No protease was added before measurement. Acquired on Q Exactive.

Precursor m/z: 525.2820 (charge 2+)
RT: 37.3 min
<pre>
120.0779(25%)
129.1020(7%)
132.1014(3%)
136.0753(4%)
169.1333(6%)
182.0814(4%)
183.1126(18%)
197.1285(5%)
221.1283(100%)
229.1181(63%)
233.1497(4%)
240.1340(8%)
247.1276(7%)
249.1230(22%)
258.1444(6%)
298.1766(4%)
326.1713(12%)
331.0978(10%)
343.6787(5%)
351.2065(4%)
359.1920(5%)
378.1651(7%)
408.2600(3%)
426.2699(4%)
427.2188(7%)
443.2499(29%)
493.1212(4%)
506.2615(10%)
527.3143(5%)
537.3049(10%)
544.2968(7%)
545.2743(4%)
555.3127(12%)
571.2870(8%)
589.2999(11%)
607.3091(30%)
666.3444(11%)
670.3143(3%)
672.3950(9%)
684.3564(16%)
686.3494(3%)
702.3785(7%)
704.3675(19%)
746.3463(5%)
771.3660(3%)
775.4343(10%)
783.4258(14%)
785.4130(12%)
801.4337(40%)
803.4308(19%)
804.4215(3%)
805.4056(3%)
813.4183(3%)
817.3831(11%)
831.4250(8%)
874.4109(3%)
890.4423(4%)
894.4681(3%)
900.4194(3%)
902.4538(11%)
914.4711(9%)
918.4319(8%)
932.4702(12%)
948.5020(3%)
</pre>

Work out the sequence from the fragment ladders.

The precursor at m/z 525.2820, charge 2+, has a neutral mass of 1048.549 Da.

Reading the y ions from the C-terminus, with water plus a proton (19.018) as the start:
y2 247.1276: +228.1098 = maybe D + L/I, or E + V, or M + P; order not shown
y4 443.2499: +196.1223 = maybe P + V; order not shown
y5 544.2968: +101.0469 = T
y6 672.3950: +128.0982 = K
y7 801.4337: +129.0387 = E
y8 948.5020: +147.0683 = F
Last y ion to MH+: 101.05 = T

We read the b series from the N-terminus, starting from a proton (1.007):
b2 249.1230: +248.1157 = maybe F + T; order not shown
b3 378.1651: +129.0421 = E
b4 506.2615: +128.0964 = K
b5 607.3091: +101.0476 = T
b7 803.4308: +196.1217 = maybe P + V; order not shown
b8 932.4702: +129.0394 = E
From the end of the b ladder to the whole peptide (MH+, less water): 99.08 = V

From these steps alone: TFEKT[196.1217 Da]EV.

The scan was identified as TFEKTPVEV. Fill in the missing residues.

PV weighs 196.121, for the gap of 196.1217.
Peptide mass: 1048.544 Da (calculated).

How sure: 0.99
Identified fragments: 169.1333: internal-PV-CO | 197.1285: internal-PV | 221.1283: a2 | 229.1181: y2-H2O | 240.1340: internal-EK-H2O | 247.1276: y2 | 249.1230: b2 | 258.1444: internal-EK | 298.1766: internal-TPV | 326.1713: internal-PVE | 343.6787: b6-H2O^2 | 359.1920: internal-EKT | 378.1651: b3 | 426.2699: internal-KTPV | 427.2188: internal-TPVE | 443.2499: y4 | 506.2615: b4 | 544.2968: y5 | 589.2999: b5-H2O | 607.3091: b5 | 672.3950: y6 | 686.3494: b6-H2O | 775.4343: a7 | 783.4258: y7-H2O | 785.4130: b7-H2O | 801.4337: y7 | 803.4308: b7 | 932.4702: b8 | 948.5020: y8
Probably mixed in: FPDRTEATI, 2+, precursor 525.27. Ions: 132.1014: y1 | 233.1497: y2 | 746.3463: b6 | 805.4056: y7 | 817.3831: b7 | 902.4538: y8 | 918.4319: b8